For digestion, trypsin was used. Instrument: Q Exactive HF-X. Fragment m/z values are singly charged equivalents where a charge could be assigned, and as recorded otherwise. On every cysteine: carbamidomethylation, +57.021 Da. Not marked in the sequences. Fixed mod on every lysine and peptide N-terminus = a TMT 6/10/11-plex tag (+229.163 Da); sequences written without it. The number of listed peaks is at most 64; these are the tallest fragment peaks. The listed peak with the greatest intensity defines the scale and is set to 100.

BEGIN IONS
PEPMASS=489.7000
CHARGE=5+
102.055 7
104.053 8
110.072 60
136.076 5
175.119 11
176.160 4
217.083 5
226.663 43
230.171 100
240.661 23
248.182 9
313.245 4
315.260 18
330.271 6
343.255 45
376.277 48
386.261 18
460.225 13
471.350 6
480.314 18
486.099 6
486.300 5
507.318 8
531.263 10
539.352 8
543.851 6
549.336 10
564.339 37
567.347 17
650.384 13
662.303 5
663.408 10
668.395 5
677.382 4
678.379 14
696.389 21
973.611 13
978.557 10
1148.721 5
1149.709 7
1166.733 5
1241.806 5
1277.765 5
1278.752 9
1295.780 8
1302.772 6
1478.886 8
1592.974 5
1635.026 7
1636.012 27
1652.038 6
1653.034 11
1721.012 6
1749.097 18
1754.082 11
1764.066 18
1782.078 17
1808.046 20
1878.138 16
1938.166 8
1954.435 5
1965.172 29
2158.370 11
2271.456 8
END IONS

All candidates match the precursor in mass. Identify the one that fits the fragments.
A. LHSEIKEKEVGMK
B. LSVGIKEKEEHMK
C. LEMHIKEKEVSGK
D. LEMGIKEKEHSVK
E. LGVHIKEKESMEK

Option A. In terms of matched b and y ions, the counts are 20 for A, 4 for B, 2 for C, 2 for D and 2 for E.

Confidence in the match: secure, 99%
Fragment ions: 376.277 (y1), 507.318 (y2), 564.339 (y3), 663.408 (y4), 1149.709 (y6), 1278.752 (y7), 1636.012 (y8), 1749.097 (y9), 1878.138 (y10), 1965.172 (y11), 343.255 (b1), 480.314 (b2), 240.661 (b2^2+), 567.347 (b3), 696.389 (b4), 1166.733 (b6), 1295.780 (b7), 1653.034 (b8), 1782.078 (b9), 1938.166 (b11), 549.336 (b3-H2O), 678.379 (b4-H2O), 1148.721 (b6-H2O), 1277.765 (b7-H2O), 1635.026 (b8-H2O), 1764.066 (b9-H2O), 315.260 (a1), 539.352 (a3), 668.395 (a4), 1754.082 (a9), 486.099 (precursor-H2O^5+), 486.300 (precursor-NH3^5+), 217.083 (internal SE), 471.350 (internal IK), 973.611 (internal KEKE), 102.055 (imm. E), 104.053 (imm. M), 110.072 (imm. H), 230.171 (intact tag)